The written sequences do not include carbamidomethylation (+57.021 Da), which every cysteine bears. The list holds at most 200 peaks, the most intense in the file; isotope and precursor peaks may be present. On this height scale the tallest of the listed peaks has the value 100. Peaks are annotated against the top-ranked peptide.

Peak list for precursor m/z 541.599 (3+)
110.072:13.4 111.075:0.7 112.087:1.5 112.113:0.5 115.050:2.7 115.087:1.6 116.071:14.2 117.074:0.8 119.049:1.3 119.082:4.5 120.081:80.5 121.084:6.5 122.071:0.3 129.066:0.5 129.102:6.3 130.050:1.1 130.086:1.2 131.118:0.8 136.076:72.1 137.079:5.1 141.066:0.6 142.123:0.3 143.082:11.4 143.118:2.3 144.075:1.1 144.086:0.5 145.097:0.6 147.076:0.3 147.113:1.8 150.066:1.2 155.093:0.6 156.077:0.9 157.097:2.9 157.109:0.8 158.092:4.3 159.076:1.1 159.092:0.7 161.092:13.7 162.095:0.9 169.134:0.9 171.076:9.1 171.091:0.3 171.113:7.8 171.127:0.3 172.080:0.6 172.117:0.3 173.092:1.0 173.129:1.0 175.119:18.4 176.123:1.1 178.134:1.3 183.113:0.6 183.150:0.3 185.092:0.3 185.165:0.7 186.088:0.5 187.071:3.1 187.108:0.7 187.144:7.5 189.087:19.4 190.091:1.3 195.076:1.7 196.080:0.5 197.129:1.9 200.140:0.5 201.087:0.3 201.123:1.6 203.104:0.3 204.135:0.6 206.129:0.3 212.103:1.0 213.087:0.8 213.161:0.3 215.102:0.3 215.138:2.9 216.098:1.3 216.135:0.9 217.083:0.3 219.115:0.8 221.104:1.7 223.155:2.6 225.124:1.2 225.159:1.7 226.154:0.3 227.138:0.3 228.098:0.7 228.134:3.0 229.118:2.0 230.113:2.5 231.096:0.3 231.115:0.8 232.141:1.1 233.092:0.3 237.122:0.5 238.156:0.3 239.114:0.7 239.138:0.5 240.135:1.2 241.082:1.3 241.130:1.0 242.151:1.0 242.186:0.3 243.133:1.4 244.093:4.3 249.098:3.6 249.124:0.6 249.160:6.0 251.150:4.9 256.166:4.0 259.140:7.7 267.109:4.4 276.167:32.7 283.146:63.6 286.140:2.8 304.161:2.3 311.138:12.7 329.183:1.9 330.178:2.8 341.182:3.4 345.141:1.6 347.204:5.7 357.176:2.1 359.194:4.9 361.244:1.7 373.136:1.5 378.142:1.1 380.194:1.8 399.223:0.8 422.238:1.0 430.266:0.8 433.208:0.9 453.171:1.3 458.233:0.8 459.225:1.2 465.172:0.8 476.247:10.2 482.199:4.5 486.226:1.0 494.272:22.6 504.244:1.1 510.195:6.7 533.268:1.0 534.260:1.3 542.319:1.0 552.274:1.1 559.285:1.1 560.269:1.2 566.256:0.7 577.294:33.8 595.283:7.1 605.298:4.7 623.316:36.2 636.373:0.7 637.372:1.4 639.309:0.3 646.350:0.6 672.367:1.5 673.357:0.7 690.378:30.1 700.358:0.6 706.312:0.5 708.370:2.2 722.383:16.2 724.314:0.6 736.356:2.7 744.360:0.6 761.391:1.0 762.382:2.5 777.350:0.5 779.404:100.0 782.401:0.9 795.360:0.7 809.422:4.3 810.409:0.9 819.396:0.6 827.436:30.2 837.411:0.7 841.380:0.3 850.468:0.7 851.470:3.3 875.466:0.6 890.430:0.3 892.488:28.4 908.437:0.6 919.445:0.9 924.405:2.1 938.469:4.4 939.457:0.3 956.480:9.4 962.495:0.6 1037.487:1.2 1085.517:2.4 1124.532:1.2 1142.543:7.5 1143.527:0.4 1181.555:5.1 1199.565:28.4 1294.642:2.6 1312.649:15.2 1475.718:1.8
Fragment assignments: 175.119: y1 +R; 276.167: y2 +T; 476.247: y4 +AE; 577.294: y5 +T; 690.378: y6 +L; 827.436: y7 +H; 956.480: y8 +E; 1085.517: y9 +E; 1142.543: y10 +G; 1199.565: y11 +G; 1312.649: y12 +L; 1475.718: y13 +Y; 311.138: b2 +FY; 157.109: y1-18; 158.092: y1-17; 259.140: y2-17; 458.233: y4-18; 230.113: y4-17(2+); 559.285: y5-18; 560.269: y5-17; 672.367: y6-18; 673.357: y6-17; 809.422: y7-18; 810.409: y7-17; 938.469: y8-18; 939.457: y8-17; 534.260: y9-18(2+); 1124.532: y10-18; 1181.555: y11-18; 1294.642: y12-18; 283.146: a2; 115.050: internal-GG; 143.118: internal-LG-28; 145.097: internal-TA-28; 159.076: internal-GE-28; 171.113: internal-LG; 173.092: internal-TA; 187.071: internal-GE; 187.144: internal-LT-28; 197.129: internal-LT-18; 201.087: internal-AE; 203.104: internal-ET-28; 213.087: internal-ET-18; 215.138: internal-LT; 223.155: internal-HL-28; 228.134: internal-LGG; 231.096: internal-ET; 239.114: internal-EH-28; 244.093: internal-GGE; 249.098: internal-EH-18; 251.150: internal-HL; 267.109: internal-EH; 357.176: internal-LGGE; 373.136: internal-GGEE; 380.194: internal-EHL; 453.171: internal-GEEH; 110.072: Imm-H; 112.087: Imm-R-17; 120.081: Imm-F; 136.076: Imm-Y; 111.075: Imm-H+i; 121.084: Imm-F+i; 137.079: Imm-Y+i; 172.117: internal-LG+i; 176.123: y1+i
Match: FYLGGEEHLTAETR (confidence 0.95)
PTMs: none
Elemental formula: C72H107N19O24
Intensity explained: 57%
Cleavages seen: 12 of 13
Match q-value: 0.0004
Measured neutral mass: 1621.775 Da

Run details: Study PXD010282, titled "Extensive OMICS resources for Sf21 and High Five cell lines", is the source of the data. Species listed for the study: Spodoptera frugiperda and Trichoplusia ni. Conditions of this sample: strain: Sf21; material: cells; extract: tryptic peptides, high pH reversed-phase prefractionated; method: MaxQuant Andromeda peak list, HCD FTMS. Protein cleavage by trypsin. The software merged each recognised isotope cluster into one peak at charge 1.